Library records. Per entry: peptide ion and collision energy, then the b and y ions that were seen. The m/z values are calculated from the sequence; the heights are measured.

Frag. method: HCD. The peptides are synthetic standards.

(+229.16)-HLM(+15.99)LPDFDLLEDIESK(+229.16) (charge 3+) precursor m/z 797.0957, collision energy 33
314.178 (0.06) <b3(2+)>
367.229 (0.05) <b1>
370.720 (0.08) <b4(2+)>
376.276 (0.17) <y1>
463.308 (0.35) <y2>
476.760 (0.15) <b6(2+)>
480.313 (0.06) <b2>
550.294 (0.04) <b7(2+)>
592.350 (0.43) <y3>
607.807 (1.00) <b8(2+)>
627.349 (0.14) <b3>
664.350 (0.13) <b9(2+)>
705.434 (0.17) <y4>
720.892 (0.02) <b10(2+)>
740.433 (0.31) <b4>
785.413 (0.02) <b11(2+)>
820.461 (0.25) <y5>
842.926 (0.08) <b12(2+)>
949.504 (0.25) <y6>
952.512 (0.06) <b6>
1062.588 (0.10) <y7>
1099.581 (0.01) <b7>
1214.608 (0.17) <b8>
1327.692 (0.07) <b9>

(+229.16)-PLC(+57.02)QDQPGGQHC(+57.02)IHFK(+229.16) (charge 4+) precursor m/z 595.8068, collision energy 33
330.705 (0.03) <y3(2+)>
376.276 (0.17) <y1>
419.224 (0.02) <y8(3+)>
438.231 (0.03) <y9(3+)>
440.307 (0.47) <b2>
467.263 (0.03) <y5(2+)>
470.582 (0.29) <y10(3+)>
523.344 (0.17) <y2>
535.792 (0.11) <y6(2+)>
600.338 (0.31) <b3>
628.332 (0.10) <y8(2+)>
656.843 (0.22) <y9(2+)>
660.403 (0.13) <y3>
705.369 (1.00) <y10(2+)>
728.396 (0.11) <b4>
773.487 (0.05) <y4>
826.912 (0.02) <y12(2+)>
843.423 (0.23) <b5>
933.518 (0.04) <y5>
971.482 (0.09) <b6>
1070.577 (0.02) <y6>

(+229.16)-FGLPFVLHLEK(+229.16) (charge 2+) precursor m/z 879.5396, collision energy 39
376.276 (0.65) <y1>
377.239 (0.22) <b1>
434.260 (0.95) <b2>
505.318 (0.52) <y2>
547.344 (1.00) <b3>
618.402 (0.51) <y3>
755.461 (0.52) <y4>
791.465 (0.34) <b5>
868.545 (0.37) <y5>
890.534 (0.36) <b6>
967.614 (0.10) <y6>
1003.618 (0.31) <b7>
1140.677 (0.15) <b8>
1211.735 (0.56) <y8>
1381.840 (0.08) <y10>
1382.803 (0.08) <b10>

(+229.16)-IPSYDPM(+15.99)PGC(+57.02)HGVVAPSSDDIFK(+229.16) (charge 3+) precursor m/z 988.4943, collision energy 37
343.254 (1.00) <b1>
376.276 (0.42) <y1>
440.307 (0.02) <b2>
523.344 (0.31) <y2>
527.339 (0.05) <b3>
569.303 (0.02) <y8(2+)>
636.428 (0.30) <y3>
690.402 (0.05) <b4>
750.844 (0.04) <b11(2+)>
751.455 (0.17) <y4>
779.355 (0.11) <b12(2+)>
800.930 (0.02) <y13(2+)>
805.429 (0.77) <b5>
828.889 (0.07) <b13(2+)>
866.482 (0.04) <y5>
878.423 (0.03) <b14(2+)>
902.482 (0.03) <b6>
953.514 (0.06) <y6>
957.983 (0.06) <y16(2+)>
1040.546 (0.06) <y7>
1049.517 (0.11) <b7>
1080.027 (0.02) <y18(2+)>
1137.599 (0.47) <y8>
1203.592 (0.01) <b9>
1208.636 (0.21) <y9>
1307.704 (0.14) <y10>
1363.622 (0.02) <b10>
1406.773 (0.02) <y11>
1463.794 (0.06) <y12>

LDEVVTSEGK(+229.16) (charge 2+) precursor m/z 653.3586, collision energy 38
229.118 (0.75) <b2>
358.161 (0.75) <b3>
376.276 (0.18) <y1>
433.297 (0.65) <y2>
457.229 (0.21) <b4>
556.298 (0.02) <b5>
562.340 (0.29) <y3>
649.372 (0.56) <y4>
750.419 (1.00) <y5>
849.488 (0.53) <y6>
948.556 (0.06) <y7>

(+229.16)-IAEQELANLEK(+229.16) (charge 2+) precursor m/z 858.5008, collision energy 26
343.254 (1.00) <b1>
376.276 (0.92) <y1>
414.291 (0.43) <b2>
505.318 (0.43) <y2>
543.334 (0.65) <b3>
618.402 (0.30) <y3>
671.393 (0.41) <b4>
732.445 (0.55) <y4>
800.435 (0.68) <b5>
803.482 (0.64) <y5>
913.519 (0.61) <b6>
916.567 (0.60) <y6>
984.556 (0.48) <b7>
1045.609 (0.30) <y7>
1098.599 (0.31) <b8>
1173.668 (0.44) <y8>
1211.683 (0.29) <b9>
1302.710 (0.32) <y9>
1340.726 (0.45) <b10>
1373.747 (0.83) <y10>

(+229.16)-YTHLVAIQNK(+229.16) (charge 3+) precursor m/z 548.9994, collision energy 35
309.692 (0.03) <y3(2+)>
316.174 (1.00) <b3(2+)>
366.234 (0.02) <y4(2+)>
372.716 (0.92) <b4(2+)>
376.276 (0.75) <y1>
393.234 (0.05) <b1>
422.250 (0.50) <b5(2+)>
457.768 (0.55) <b6(2+)>
490.319 (0.53) <y2>
494.281 (0.19) <b2>
514.311 (0.02) <b7(2+)>
578.340 (0.02) <b8(2+)>
618.377 (0.64) <y3>
631.340 (0.97) <b3>
731.461 (0.30) <y4>
744.424 (0.20) <b4>
802.498 (0.43) <y5>
843.493 (0.11) <b5>
901.567 (0.12) <y6>
914.530 (0.12) <b6>
1014.651 (0.01) <y7>
1027.614 (0.02) <b7>

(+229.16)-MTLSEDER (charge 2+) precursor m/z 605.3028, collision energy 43
175.119 (0.43) <y1>
304.162 (1.00) <y2>
361.211 (0.16) <b1>
419.188 (0.04) <y3>
462.258 (0.18) <b2>
575.342 (0.10) <b3>
635.263 (0.02) <y5>
662.374 (0.08) <b4>
748.347 (0.02) <y6>
791.417 (0.04) <b5>
849.395 (0.03) <y7>
906.444 (0.11) <b6>
1035.487 (0.02) <b7>

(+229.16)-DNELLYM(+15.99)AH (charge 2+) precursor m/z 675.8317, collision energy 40
156.077 (1.00) <y1>
227.114 (0.21) <y2>
345.197 (0.12) <b1>
374.149 (0.02) <y3>
459.240 (0.05) <b2>
588.283 (0.32) <b3>
701.367 (0.30) <b4>
814.451 (0.24) <b5>
977.514 (0.07) <b6>

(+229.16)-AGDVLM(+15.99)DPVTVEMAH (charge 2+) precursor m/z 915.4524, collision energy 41
156.077 (1.00) <y1>
227.114 (0.30) <y2>
301.207 (0.10) <b1>
358.154 (0.10) <y3>
358.229 (0.04) <b2>
473.256 (0.75) <b3>
487.197 (0.05) <y4>
572.324 (0.47) <b4>
586.265 (0.02) <y5>
685.408 (0.42) <b5>
687.313 (0.02) <y6>
832.444 (0.08) <b6>
947.471 (0.32) <b7>
1143.592 (0.01) <b9>

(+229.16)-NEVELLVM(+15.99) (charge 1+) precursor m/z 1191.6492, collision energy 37
166.053 (0.01) <y1>
265.122 (0.02) <y2>
344.213 (0.12) <b1>
473.256 (0.50) <b2>
572.324 (0.31) <b3>
701.367 (1.00) <b4>
814.451 (0.59) <b5>
927.535 (0.25) <b6>
1026.603 (0.04) <b7>